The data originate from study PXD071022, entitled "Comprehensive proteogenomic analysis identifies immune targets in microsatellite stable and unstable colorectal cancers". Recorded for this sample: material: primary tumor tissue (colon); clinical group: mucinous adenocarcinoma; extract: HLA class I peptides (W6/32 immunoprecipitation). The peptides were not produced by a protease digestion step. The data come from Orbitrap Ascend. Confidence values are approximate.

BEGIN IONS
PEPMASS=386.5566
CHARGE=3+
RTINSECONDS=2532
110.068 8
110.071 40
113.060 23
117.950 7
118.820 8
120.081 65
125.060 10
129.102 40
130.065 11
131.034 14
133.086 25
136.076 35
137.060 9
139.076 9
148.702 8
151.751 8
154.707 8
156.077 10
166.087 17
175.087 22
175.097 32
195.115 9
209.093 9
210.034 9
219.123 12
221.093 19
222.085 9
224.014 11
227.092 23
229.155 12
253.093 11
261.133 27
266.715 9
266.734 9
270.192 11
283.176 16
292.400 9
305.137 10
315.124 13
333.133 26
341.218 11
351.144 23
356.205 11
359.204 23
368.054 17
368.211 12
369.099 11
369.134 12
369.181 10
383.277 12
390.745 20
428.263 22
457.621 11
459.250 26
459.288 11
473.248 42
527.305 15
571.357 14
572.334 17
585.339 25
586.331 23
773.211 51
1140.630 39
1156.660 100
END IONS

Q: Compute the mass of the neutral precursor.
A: Neutral mass: 1156.648 Da; formula: (m/z − 1.00728) × 3.

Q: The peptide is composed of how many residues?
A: A total of 9 residues.

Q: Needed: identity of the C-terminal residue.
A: Phenylalanine [F].

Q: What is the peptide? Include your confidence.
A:
1) RTTNLIRHF (0.99)

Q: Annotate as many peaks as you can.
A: 110.071 -> imm H; 120.081 -> imm F; 166.087 -> y1; 341.218 -> internal-NLI; 359.204 -> b3; 383.277 -> internal-LIR; 428.263 -> b7++; 459.250 -> y3; 473.248 -> b4; 572.334 -> y4; 586.331 -> b5

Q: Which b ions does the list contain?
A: b3, b4, b5 and b7.

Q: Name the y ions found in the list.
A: y1, y3 and y4.